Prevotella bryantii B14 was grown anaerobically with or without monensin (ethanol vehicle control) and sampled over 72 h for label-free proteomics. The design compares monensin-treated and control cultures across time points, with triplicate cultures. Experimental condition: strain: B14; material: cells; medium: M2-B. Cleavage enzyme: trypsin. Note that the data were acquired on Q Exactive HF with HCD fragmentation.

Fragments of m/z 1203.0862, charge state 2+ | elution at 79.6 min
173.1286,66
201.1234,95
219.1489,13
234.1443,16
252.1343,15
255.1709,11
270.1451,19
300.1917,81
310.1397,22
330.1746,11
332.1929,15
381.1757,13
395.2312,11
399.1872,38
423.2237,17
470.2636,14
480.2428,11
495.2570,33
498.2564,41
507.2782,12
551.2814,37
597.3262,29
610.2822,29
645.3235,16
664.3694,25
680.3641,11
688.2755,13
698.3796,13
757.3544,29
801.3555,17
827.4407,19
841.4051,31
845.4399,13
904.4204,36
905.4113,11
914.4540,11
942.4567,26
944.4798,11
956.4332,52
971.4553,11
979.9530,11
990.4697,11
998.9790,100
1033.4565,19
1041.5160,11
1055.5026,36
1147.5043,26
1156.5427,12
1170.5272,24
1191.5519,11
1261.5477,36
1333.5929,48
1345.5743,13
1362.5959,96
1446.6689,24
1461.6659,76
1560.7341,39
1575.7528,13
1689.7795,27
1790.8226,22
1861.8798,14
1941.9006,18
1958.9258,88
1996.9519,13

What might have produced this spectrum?
TVVFPATEVVTNNEFFDYNAK, almost certain, 99%

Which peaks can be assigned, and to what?
332.1929 [y3], 495.2570 [y4], 610.2822 [y5], 757.3544 [y6], 904.4204 [y7], 1033.4565 [y8], 1147.5043 [y9], 1261.5477 [y10], 1362.5959 [y11], 1461.6659 [y12], 1560.7341 [y13], 1689.7795 [y14], 1790.8226 [y15], 1958.9258 [y17], 979.9530 [y17^2+], 201.1234 [b2], 300.1917 [b3], 845.4399 [b8], 1345.5743 [y11-NH3], 1941.9006 [y17-NH3], 971.4553 [y17-NH3^2+], 173.1286 [a2], 252.1343 [PAT-H2O internal], 270.1451 [PAT internal], 399.1872 [PATE internal], 498.2564 [PATEV internal], 597.3262 [PATEVV internal]

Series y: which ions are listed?
y3, y4, y5, y6, y7, y8, y9, y10, y11, y12, y13, y14, y15 and y17.

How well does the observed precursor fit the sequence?
The deviation from the calculated m/z of 1203.0866 is -0.4 ppm.

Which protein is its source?
D-alanine--D-alanine ligase (ddl, D8DU60), residues 217 to 237.